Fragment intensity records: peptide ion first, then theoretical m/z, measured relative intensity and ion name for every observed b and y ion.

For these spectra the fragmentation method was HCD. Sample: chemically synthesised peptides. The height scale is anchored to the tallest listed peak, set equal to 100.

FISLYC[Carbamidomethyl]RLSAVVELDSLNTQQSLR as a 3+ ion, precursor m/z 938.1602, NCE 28
175.1190:30 <y1>
261.1598:18 <b2>
375.2350:23 <y3>
631.3522:16 <y5>
655.8499:31 <b11 2+>
705.3841:19 <b12 2+>
732.3999:38 <y6>
769.9054:28 <b13 2+>
846.4428:100 <y7>
959.5269:28 <y8>
1041.0404:18 <b18 2+>
1046.5588:38 <y9>
1161.5858:40 <y10>
1274.6699:25 <y11>
1276.6605:27 <y22 2+>
1310.6925:41 <b11>
1403.7125:22 <y12>
1538.8036:28 <b13>

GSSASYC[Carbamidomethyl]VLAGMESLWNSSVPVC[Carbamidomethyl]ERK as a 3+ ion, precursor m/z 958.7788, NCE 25
145.0608:4 <b2>
147.1128:2 <y1>
232.0928:7 <b3>
303.1299:13 <b4>
303.2139:6 <y2>
390.1619:14 <b5>
394.7078:20 <y6 2+>
432.2565:2 <y3>
444.2420:4 <y7 2+>
487.7580:2 <y8 2+>
531.2740:3 <y9 2+>
553.2253:9 <b6>
588.2955:5 <y10 2+>
592.2872:8 <y4>
681.3351:11 <y11 2+>
713.2559:4 <b7>
737.8772:3 <y12 2+>
781.3932:9 <y13 2+>
788.4083:74 <y6>
812.3243:9 <b8>
845.9145:10 <y14 2+>
887.4767:6 <y7>
911.4348:16 <y15 2+>
925.4084:6 <b9>
939.9455:88 <y16 2+>
974.5088:7 <y8>
975.4641:83 <y17 2+>
996.4455:7 <b10>
1032.0061:100 <y18 2+>
1061.5408:9 <y9>
1081.5403:55 <y19 2+>
1161.5555:94 <y20 2+>
1175.5837:12 <y10>
1243.0873:58 <y21 2+>
1286.6033:63 <y22 2+>
1322.1218:12 <y23 2+>
1361.6631:11 <y11>
1365.6378:4 <y24 2+>
1561.7792:2 <y13>

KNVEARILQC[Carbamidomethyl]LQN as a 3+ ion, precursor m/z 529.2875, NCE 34
133.0608:100 <y1>
236.1317:1 <b4 2+>
243.1452:5 <b2>
261.1194:10 <y2>
342.2136:6 <b3>
349.7008:5 <b6 2+>
406.2429:8 <b7 2+>
462.7849:24 <b8 2+>
526.8142:68 <b9 2+>
542.2933:3 <b5>
606.8295:94 <b10 2+>
663.3715:29 <b11 2+>
698.3944:4 <b6>
727.4008:10 <b12 2+>
811.4785:5 <b7>
924.5625:13 <b8>
1052.6211:10 <b9>
1212.6517:5 <b10>
1325.7358:7 <b11>

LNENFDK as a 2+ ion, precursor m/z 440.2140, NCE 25
147.1128:22 <y1>
228.1343:29 <b2>
262.1397:9 <y2>
357.1768:5 <b3>
383.6719:5 <y6 2+>
409.2082:13 <y3>
523.2511:20 <y4>
618.2882:3 <b5>
652.2937:73 <y5>
766.3366:100 <y6>

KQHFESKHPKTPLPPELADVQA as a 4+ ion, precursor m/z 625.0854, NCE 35
218.1135:32 <y2>
257.1608:16 <b2>
394.2197:24 <b3>
482.5931:6 <b12 3+>
511.7620:21 <b8 2+>
520.2878:9 <b13 3+>
541.2881:8 <b4>
552.6387:35 <b14 3+>
560.2883:7 <b9 2+>
584.9896:29 <b15 3+>
628.0038:81 <b16 3+>
665.6985:71 <b17 3+>
670.3307:14 <b5>
689.3776:35 <b18 3+>
723.3860:23 <b12 2+>
727.7199:57 <b19 3+>
757.3628:8 <b6>
779.9281:100 <b13 2+>
828.4545:24 <b14 2+>
885.4577:22 <b7>
941.5021:65 <b16 2+>
998.0442:9 <b17 2+>
1022.5167:14 <b8>
1091.0762:20 <b19 2+>

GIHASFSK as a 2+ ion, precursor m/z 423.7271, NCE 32
147.1128:25 <y1>
171.1128:4 <b2>
234.1448:27 <y2>
308.1717:27 <b3>
338.6743:100 <y6 2+>
379.2088:9 <b4>
381.2133:8 <y3>
395.2163:4 <y7 2+>
466.2408:7 <b5>
468.2453:22 <y4>
539.2824:44 <y5>
613.3093:3 <b6>
676.3413:26 <y6>
700.3413:2 <b7>